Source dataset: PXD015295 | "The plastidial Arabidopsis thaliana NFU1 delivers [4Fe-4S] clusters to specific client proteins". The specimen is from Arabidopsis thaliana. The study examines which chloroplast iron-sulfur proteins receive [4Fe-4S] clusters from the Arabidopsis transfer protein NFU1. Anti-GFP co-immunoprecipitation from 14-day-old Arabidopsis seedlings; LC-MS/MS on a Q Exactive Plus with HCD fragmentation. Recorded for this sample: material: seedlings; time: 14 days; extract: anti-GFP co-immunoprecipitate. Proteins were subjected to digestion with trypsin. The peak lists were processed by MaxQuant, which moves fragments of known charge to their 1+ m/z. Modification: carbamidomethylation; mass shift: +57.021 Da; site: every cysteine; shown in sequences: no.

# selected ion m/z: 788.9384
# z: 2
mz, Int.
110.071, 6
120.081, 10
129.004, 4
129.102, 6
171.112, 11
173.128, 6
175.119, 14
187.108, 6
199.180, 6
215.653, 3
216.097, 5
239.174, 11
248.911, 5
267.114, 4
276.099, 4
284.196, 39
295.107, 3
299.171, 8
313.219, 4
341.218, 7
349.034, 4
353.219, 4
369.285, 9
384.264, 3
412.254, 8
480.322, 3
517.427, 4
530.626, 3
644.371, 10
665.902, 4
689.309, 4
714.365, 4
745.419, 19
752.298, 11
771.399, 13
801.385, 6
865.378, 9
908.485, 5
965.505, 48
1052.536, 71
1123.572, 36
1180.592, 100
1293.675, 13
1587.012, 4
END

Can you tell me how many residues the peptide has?
Residues: 16.

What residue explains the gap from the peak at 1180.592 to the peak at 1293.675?
The step is 113.083; leucine or isoleucine (L/I) has residue mass 113.084 and matches it.

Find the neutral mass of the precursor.
1575.862 Da [(m/z − 1.00728) × 2].

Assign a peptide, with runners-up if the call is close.
1. IGLLGASGYTGAEIVR	99%

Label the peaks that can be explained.
y12 = 1180.592; y10 = 1052.536; y9 = 965.505; b3 = 284.196; y11 = 1123.572; y7 = 745.419; y1 = 175.119; y13 = 1293.675; b2 = 171.112; y6 = 644.371; GLLG internal = 341.218; GAS internal = 216.097; y8 = 908.485

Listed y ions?
y1, y6, y7, y8, y9, y10, y11, y12 and y13.

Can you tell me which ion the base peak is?
The peak at m/z 1180.592 belongs to y12, i.e. the last 12 residues (GASGYTGAEIVR), charge 1+.